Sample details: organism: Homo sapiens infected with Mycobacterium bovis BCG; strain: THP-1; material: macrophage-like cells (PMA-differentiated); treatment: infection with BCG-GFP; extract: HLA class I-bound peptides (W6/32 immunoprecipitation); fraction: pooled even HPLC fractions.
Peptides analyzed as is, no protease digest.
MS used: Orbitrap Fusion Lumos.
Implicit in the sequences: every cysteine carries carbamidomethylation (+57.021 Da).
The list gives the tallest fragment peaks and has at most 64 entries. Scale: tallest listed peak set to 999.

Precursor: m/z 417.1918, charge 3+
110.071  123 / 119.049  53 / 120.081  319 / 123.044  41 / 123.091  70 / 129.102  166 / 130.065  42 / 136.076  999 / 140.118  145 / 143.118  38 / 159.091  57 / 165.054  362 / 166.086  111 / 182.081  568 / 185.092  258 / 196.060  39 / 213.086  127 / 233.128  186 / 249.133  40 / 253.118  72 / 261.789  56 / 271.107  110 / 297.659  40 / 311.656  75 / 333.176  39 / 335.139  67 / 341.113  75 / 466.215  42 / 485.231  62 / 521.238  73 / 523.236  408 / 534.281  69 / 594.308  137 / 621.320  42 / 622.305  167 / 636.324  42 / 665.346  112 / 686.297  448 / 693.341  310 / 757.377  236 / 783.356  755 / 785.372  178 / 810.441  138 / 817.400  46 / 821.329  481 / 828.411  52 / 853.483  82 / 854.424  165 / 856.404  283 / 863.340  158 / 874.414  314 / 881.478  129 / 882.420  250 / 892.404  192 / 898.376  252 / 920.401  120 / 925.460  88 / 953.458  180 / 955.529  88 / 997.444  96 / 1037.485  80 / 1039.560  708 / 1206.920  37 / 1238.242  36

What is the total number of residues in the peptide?
11 residues in total.

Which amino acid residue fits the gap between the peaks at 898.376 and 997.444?
The spacing comes out at 99.068. That corresponds to valine (V), residue mass 99.068.

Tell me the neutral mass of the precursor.
It is 1248.554 Da, since (m/z − 1.00728) × 3 gives that value.

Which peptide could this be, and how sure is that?
DPYGGHRDVAY
Confidence: high

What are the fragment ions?
H immonium (110.071) | Y immonium (136.076) | y1 (182.081) | a2 (185.092) | b2 (213.086) | y2 (253.118) | internal GHRD (466.215) | b7 (783.356) | y7 (817.400) | y8-H2O (856.404) | y8 (874.414) | b8 (898.376) | b9 (997.444) | y9 (1037.485)